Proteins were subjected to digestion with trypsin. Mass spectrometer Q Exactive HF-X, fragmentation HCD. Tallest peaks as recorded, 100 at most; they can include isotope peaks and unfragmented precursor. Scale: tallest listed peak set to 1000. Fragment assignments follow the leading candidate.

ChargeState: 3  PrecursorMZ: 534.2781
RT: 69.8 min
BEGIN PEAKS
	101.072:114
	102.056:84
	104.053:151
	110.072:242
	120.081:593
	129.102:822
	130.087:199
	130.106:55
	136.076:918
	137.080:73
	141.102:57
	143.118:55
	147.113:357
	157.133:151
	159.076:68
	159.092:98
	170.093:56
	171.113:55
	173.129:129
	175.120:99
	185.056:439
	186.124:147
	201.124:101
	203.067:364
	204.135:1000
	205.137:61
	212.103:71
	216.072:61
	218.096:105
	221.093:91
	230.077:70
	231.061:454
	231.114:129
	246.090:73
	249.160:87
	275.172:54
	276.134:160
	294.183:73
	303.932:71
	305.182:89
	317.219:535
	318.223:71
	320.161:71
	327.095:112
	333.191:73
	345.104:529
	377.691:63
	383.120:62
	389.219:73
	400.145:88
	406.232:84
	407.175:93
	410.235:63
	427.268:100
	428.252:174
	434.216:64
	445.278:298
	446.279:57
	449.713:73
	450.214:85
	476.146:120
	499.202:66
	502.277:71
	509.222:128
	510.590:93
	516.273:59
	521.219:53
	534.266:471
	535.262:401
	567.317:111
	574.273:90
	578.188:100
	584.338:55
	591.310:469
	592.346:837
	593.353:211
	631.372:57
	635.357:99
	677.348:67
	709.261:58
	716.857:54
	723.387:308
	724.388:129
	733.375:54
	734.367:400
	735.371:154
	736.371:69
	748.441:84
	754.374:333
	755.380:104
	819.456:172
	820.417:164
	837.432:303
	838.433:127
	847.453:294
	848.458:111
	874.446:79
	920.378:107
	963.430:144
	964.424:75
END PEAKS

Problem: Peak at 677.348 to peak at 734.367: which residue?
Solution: Gap of 57.019 observed, consistent with residue mass 57.021 for glycine (G).

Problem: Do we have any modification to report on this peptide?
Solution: Modifications to report: none.

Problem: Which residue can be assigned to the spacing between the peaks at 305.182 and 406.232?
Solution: Subtraction gives 101.050, which matches the residue mass of threonine (T) (101.048).

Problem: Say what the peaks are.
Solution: 147.113 y1, 204.135 y2, 305.182 y3, 406.232 y4, 591.310 y6, 754.374 y7, 377.691 y7++, 677.348 b5, 734.367 b6, 847.453 b7, 129.102 y1-H2O, 130.087 y1-NH3, 186.124 y2-H2O, 516.273 y5-H2O, 819.456 a7, 101.072 immonium Q, 102.056 immonium E, 104.053 immonium M, 120.081 immonium F, 136.076 immonium Y, 130.106 y1-H2O iso1, 137.080 immonium Y iso1, 205.137 y2 iso1, 735.371 b6 iso1, 736.371 b6 iso2, 755.380 y7 iso1, 848.458 b7 iso1

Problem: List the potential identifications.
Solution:
  LREMFGLYGQTTGK, probability 99%

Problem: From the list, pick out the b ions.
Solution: b5, b6 and b7.